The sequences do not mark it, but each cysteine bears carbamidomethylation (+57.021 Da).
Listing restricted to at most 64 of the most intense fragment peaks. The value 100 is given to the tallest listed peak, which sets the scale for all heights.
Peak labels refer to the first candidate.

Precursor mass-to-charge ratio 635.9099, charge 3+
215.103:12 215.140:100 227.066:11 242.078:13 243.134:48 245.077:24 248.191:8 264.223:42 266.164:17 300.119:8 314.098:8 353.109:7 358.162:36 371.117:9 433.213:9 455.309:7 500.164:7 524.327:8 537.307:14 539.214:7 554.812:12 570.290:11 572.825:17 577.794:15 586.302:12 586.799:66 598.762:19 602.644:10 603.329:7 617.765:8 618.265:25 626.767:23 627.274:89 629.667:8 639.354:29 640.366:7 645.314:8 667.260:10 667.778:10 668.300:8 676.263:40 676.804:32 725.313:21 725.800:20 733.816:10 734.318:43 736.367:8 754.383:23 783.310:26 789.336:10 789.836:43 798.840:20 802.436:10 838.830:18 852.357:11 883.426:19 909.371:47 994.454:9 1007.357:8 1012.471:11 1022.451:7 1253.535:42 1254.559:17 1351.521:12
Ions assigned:
215.14 a2
243.13 b2
676.26 y12-98(2+)
358.16 b3
639.35 y6-98
783.31 y14-98(2+)
754.38 y7-98
725.80 y13-98(2+)
883.43 y8-98
266.16 y2
1351.52 y12-98
1012.47 y9-98
852.36 y7
524.33 y5-98
455.31 y4
ID: IEDVGS(ph)DEEDDS(ph)GK(+4)DK(+4)
Probability correct: 0.99
Monoisotopic mass: 1904.7053 Da | Mass error: +1.3 ppm | Observed mass: 1904.708 Da | Order taken from the database: I1-E2, V4-E9, D10-S12, G13-K14, D15-K16

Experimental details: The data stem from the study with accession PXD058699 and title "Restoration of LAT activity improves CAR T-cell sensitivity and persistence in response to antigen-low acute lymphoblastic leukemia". Sample source (organism): Homo sapiens. Recorded for this sample: strain: Jurkat (CD22BBz CAR clone) co-incubated with NALM6; material: cells; time: 15 min co-incubation; extract: phosphopeptides (TiO2 and Fe-NTA enrichment); fraction: high pH fraction 6. Digestion was done with trypsin. Fragmentation by HCD; spectra measured on Q Exactive HF-X.